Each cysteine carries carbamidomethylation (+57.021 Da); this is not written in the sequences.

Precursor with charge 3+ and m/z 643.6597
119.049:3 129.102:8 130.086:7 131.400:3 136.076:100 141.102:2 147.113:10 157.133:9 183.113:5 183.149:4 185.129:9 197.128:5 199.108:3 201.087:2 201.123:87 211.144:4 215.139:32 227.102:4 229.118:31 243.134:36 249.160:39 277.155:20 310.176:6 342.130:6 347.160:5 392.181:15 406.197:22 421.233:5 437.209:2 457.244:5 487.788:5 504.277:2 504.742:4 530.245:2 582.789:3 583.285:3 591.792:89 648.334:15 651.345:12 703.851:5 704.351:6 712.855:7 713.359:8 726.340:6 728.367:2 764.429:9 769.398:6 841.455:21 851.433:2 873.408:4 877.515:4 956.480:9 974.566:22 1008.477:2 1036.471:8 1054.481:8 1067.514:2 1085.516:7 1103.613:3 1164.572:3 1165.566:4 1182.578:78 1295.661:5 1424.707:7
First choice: DLYIEIPEDIRDFYK
How sure: 0.99
Modified residues: none | Calculated mass: 1927.9567 Da | Mass error: +0.3 ppm | Share of listed intensity explained: 84%
Annotation:
147.11,y1
310.18,y2
457.24,y3
728.37,y5
841.46,y6
421.23,y6^2+
956.48,y7
1085.52,y8
1182.58,y9
591.79,y9^2+
1295.66,y10
648.33,y10^2+
1424.71,y11
712.86,y11^2+
769.40,y12^2+
229.12,b2
392.18,b3
129.10,y1-H2O
130.09,y1-NH3
1067.51,y8-H2O
1164.57,y9-H2O
582.79,y9-H2O^2+
583.29,y9-NH3^2+
703.85,y11-H2O^2+
201.12,a2
183.15,int(IP-CO)
199.11,int(PE-CO)
211.14,int(IP)
215.14,int(IE-CO)
227.10,int(PE)
243.13,int(IE)
249.16,int(LY-CO)
277.16,int(LY)
342.13,int(PED)
406.20,int(YIE)
726.34,int(PEDIRD)
136.08,immonium Y
704.35,y11-H2O^2+ iso1
713.36,y11^2+ iso1
1165.57,y9-H2O iso1
Apparently also in the isolation window: ALEPLIFELSR (2+, m/z 644.37): b2 185.13, y4 504.28, y5 651.35, y6 764.43, y7 877.52, y8 974.57, y9 1103.61

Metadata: Proteolytic enzyme: trypsin. Mass spectrometer: Orbitrap Exploris 480. Fragmentation method: HCD.